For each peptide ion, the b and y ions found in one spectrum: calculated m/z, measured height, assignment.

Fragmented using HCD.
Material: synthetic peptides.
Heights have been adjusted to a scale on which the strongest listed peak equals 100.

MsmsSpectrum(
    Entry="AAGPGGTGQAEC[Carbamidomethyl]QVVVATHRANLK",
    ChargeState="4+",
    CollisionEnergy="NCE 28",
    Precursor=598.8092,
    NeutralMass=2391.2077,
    m_z=[143.081, 147.113, 200.103, 455.764, 499.277, 505.299, 554.833, 604.367, 668.396, 697.326, 711.680, 731.711, 748.412, 750.718, 768.363, 812.933, 848.452, 897.406],
    rel_int=[8, 8, 8, 8, 17, 42, 100, 92, 58, 17, 8, 33, 75, 17, 17, 25, 25, 17],
    assignment=["b2", "y1", "b3", "y8 2+", "y13 3+", "y9 2+", "y10 2+", "y11 2+", "y12 2+", "b9", "b22 3+", "y21 3+", "y13 2+", "y22 3+", "b10", "y14 2+", "y15 2+", "b11"]
)

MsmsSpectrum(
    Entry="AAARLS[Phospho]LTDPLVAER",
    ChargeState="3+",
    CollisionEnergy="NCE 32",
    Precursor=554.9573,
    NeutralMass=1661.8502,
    m_z=[143.081, 175.119, 214.119, 304.162, 342.706, 370.220, 375.199, 400.219, 474.267, 483.304, 490.234, 538.760, 587.351, 650.302, 684.404, 760.895, 763.386, 796.414, 799.431, 900.479, 979.461, 1076.514, 1189.598],
    rel_int=[9, 12, 1, 4, 59, 7, 43, 3, 100, 5, 4, 4, 42, 1, 100, 7, 2, 4, 15, 4, 24, 1, 2],
    assignment=["b2", "y1", "b3", "y2", "y6 2+", "b4", "y3", "y7 2+", "y4", "b5", "b9 2+", "b10 2+", "y5", "b6", "y6", "y13 2+", "b7", "y14 2+", "y7", "y8", "b9", "b10", "b11"]
)

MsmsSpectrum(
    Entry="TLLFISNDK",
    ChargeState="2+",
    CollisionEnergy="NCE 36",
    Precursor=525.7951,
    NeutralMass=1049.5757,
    m_z=[147.113, 215.139, 262.140, 328.223, 376.183, 463.215, 475.292, 576.299, 723.367, 836.451, 949.535],
    rel_int=[10, 100, 17, 13, 26, 83, 1, 56, 63, 54, 2],
    assignment=["y1", "b2", "y2", "b3", "y3", "y4", "b4", "y5", "y6", "y7", "y8"]
)

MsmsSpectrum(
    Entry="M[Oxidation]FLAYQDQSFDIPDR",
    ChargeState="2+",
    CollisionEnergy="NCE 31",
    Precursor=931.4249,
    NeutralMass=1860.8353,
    m_z=[175.119, 295.111, 387.199, 408.195, 479.232, 500.283, 615.310, 642.296, 762.378, 770.354, 784.373, 849.410, 977.469, 1092.496, 1220.554, 1362.567, 1383.618, 1454.655, 1567.739],
    rel_int=[25, 59, 100, 88, 28, 47, 10, 7, 11, 2, 2, 19, 22, 42, 49, 3, 58, 53, 17],
    assignment=["y1", "b2", "y3", "b3", "b4", "y4", "y5", "b5", "y6", "b6", "y13 2+", "y7", "y8", "y9", "y10", "b11", "y11", "y12", "y13"]
)

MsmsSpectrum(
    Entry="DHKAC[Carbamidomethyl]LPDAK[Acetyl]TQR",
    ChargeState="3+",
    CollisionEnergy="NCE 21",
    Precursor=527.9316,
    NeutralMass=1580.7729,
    m_z=[175.119, 253.093, 287.669, 303.178, 306.632, 323.188, 363.174, 381.188, 404.225, 411.700, 429.227, 469.213, 485.769, 504.732, 574.331, 589.785, 612.256, 640.309, 645.368, 665.351, 704.338, 725.340, 760.395, 857.448, 937.420],
    rel_int=[2, 10, 3, 3, 2, 7, 61, 1, 17, 15, 100, 27, 6, 14, 15, 14, 4, 4, 19, 23, 3, 40, 17, 51, 3],
    assignment=["y1", "b2", "y4 2+", "y2", "b5 2+", "y5 2+", "b6 2+", "b3", "y3", "b7 2+", "y7 2+", "b8 2+", "y8 2+", "b9 2+", "y4", "b10 2+", "b5", "b11 2+", "y5", "y11 2+", "b12 2+", "b6", "y6", "y7", "b8"]
)

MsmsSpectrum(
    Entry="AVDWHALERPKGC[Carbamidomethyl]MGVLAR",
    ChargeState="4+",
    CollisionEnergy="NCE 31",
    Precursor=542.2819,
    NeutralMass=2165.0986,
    m_z=[171.113, 175.119, 180.124, 246.156, 286.140, 359.240, 458.309, 496.262, 515.330, 519.950, 544.789, 565.636, 609.278, 622.839, 627.663, 646.370, 666.005, 687.361, 699.028, 743.903, 760.875, 779.421, 847.951, 854.906, 863.423, 1088.570],
    rel_int=[15, 7, 1, 3, 4, 14, 4, 1, 14, 8, 2, 65, 1, 4, 27, 3, 100, 9, 13, 23, 2, 50, 14, 2, 2, 1],
    assignment=["b2", "y1", "y3 2+", "y2", "b3", "y3", "y4", "y9 2+", "y5", "y14 3+", "y10 2+", "y15 3+", "b5", "y11 2+", "y16 3+", "y6", "y17 3+", "y12 2+", "y18 3+", "y13 2+", "b13 2+", "y14 2+", "y15 2+", "b15 2+", "y8", "y10"]
)

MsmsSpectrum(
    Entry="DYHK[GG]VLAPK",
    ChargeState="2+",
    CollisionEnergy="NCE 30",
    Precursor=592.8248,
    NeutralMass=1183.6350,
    m_z=[147.113, 244.166, 279.098, 315.203, 416.156, 428.287, 453.780, 471.246, 519.772, 527.355, 535.311, 658.294, 757.363, 769.493, 870.447, 906.552, 941.484, 1038.537],
    rel_int=[12, 100, 2, 30, 25, 9, 81, 3, 5, 15, 30, 12, 13, 34, 20, 10, 51, 1],
    assignment=["y1", "y2", "b2", "y3", "b3", "y4", "y7 2+", "b7 2+", "b8 2+", "y5", "y8 2+", "b4", "b5", "y6", "b6", "y7", "b7", "b8"]
)